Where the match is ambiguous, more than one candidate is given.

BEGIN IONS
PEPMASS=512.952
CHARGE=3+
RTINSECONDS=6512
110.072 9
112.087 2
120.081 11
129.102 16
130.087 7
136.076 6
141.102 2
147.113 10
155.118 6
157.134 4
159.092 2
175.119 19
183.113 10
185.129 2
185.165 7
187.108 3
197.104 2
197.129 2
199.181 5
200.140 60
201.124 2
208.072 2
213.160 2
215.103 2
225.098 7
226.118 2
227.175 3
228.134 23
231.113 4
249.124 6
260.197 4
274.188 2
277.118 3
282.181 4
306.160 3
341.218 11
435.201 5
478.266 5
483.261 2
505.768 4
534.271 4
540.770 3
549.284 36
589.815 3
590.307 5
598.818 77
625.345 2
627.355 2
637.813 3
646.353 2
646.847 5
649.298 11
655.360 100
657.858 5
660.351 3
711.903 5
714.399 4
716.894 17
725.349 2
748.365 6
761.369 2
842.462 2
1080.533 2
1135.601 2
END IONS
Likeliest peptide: NLLVSVQHRWER [very high, 99%]
Explained intensity: 66%
Bond coverage: 6 of 11
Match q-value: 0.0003
Taxon: Drosophila melanogaster
Neutral mass: 1535.834 Da
Identified fragments: 175.12 is y1 +R; 505.77 is y7++; 549.28 is y8++ +S; 598.82 is y9++ +V; 655.36 is y10++ +L; 711.90 is y11++ +L; 228.13 is b2 +NL; 341.22 is b3 +L; 1080.53 is y8-NH3; 540.77 is y8-NH3++; 589.82 is y9-H2O++; 590.31 is y9-NH3++; 646.85 is y10-NH3++; 200.14 is a2; 185.17 is internal LV-CO; 187.11 is internal VS; 199.18 is internal LL-CO; 213.16 is internal LV; 227.18 is internal LL; 110.07 is immonium H; 112.09 is immonium R-NH3; 159.09 is immonium W

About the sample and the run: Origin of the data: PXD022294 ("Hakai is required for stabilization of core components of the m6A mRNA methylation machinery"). The sample was taken from Drosophila melanogaster. Conditions of this sample: strain: S2R+; material: cells; genotype: control knockdown (lacZ dsRNA). Protein digestion was performed with trypsin. How were the spectra acquired? On Q Exactive Plus, using HCD.